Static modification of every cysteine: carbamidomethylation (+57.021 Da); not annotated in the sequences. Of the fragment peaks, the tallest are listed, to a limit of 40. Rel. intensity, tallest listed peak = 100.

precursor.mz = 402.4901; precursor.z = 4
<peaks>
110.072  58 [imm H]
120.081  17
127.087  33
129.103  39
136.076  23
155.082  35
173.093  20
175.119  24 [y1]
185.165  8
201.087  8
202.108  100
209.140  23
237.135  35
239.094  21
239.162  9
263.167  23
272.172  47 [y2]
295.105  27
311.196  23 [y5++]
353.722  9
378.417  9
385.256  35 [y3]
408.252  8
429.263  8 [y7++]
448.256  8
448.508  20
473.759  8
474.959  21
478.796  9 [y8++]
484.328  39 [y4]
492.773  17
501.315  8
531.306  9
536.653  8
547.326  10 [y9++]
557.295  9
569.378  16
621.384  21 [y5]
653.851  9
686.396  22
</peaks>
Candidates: {"GQTVKHVHVHVLPR": "99%"}
Modified residues: none
Chemical formula: C72H119N25O17
Backbone bonds with an ion: 8 of 13
Precursor neutral mass: 1605.931 Da

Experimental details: Sample: Homo sapiens. The fragmentation method was HCD.